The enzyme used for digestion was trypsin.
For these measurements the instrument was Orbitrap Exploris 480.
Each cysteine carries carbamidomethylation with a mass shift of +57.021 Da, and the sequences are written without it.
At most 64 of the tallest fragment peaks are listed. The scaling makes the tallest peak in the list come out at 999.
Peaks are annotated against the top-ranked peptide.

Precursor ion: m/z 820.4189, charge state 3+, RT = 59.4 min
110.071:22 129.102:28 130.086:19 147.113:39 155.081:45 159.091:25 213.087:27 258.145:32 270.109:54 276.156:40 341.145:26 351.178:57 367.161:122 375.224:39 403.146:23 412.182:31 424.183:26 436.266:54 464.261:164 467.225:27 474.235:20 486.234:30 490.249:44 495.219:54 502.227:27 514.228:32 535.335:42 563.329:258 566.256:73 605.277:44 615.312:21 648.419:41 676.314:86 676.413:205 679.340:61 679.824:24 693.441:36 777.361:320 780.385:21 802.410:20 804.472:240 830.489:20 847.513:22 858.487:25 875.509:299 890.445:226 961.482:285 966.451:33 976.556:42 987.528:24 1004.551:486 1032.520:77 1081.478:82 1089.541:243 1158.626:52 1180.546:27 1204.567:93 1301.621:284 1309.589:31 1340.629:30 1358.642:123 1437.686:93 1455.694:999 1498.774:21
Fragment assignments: 147.113 y1; 276.156 y2; 375.224 y3; 490.249 y4; 605.277 y5; 676.314 y6; 777.361 y7; 890.445 y8; 961.482 y9; 1032.520 y10; 1089.541 y11; 1204.567 y12; 1301.621 y13; 1358.642 y14; 679.824 y14(2+); 1455.694 y15; 351.178 b4; 464.261 b5; 563.329 b6; 676.413 b7; 804.472 b8; 875.509 b9; 1004.551 b10; 1158.626 b12; 1498.774 b16; 129.102 y1-H2O; 130.086 y1-NH3; 258.145 y2-H2O; 1340.629 y14-H2O; 1437.686 y15-H2O; 858.487 b9-NH3; 987.528 b10-NH3; 436.266 a5; 535.335 a6; 648.419 a7; 847.513 a9; 976.556 a10; 155.081 internal PG; 213.087 internal PD; 270.109 internal GPD; 341.145 internal PDGA; 367.161 internal PGPD; 403.146 internal TADD; 412.182 internal PDGAA; 424.183 internal PGPDG; 495.219 internal PGPDGA; 110.071 imm. H
Putative peptide: GGVHLVLQAEPGPDGAAITADDVEK, 99%
Formula: C106H171N29O38 | Calculated mass: 2458.2340 Da | Stretches of unproven order: G1-H4